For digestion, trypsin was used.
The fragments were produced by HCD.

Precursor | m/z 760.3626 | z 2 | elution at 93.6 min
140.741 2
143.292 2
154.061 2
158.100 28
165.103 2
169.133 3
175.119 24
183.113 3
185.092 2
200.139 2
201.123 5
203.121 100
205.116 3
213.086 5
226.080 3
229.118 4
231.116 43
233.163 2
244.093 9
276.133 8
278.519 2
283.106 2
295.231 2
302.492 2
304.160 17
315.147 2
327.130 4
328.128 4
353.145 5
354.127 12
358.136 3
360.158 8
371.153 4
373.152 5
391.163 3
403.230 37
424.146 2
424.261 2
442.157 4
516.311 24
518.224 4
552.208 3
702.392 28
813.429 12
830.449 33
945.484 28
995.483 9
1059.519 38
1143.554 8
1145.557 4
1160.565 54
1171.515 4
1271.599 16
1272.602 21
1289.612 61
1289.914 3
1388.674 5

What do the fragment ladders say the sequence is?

The precursor ion at m/z 760.3626 carries charge 2+, so its neutral mass is 1518.711 Da.

Take water plus a proton (19.018) as the start and read the y series from the C-terminus:
y1 175.119: +156.101 = R
y2 304.160: +129.041 = E
y3 403.230: +99.070 = V
y4 516.311: +113.081 = L/I
y5 702.392: +186.081 = W
y6 830.449: +128.057 = Q
y7 945.484: +115.035 = D
y8 1059.519: +114.035 = N
y9 1160.565: +101.046 = T
y10 1289.612: +129.047 = E
y11 1388.674: +99.062 = V
Last y ion to MH+: 131.04 = M

The b series is read from the N-terminus and starts from a proton (1.007):
b2 231.116: +230.109 = a gap that may be E + T, or M + V (this step gives no order)
b3 360.158: +129.042 = E

We match the spectrum to MVETNDQWIVER, calculated mass 1518.714 Da. The steps do not tell L from I, so the letters chosen there are not shown by the ladders.

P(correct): 0.99
Peak assignments: 203.121 is a2; 1289.612 is y10; 1160.565 is y9; 231.116 is b2; 1059.519 is y8; 403.230 is y3; 830.449 is y6; 702.392 is y5; 945.484 is y7; 516.311 is y4; 175.119 is y1; 1272.602 is y10-H2O 13C; 304.160 is y2; 1271.599 is y10-H2O; 813.429 is y6-NH3; 244.093 is internal DQ; 360.158 is b3; 1388.674 is y11; 201.123 is internal VE-CO; 229.118 is internal VE; 358.136 is internal NDQ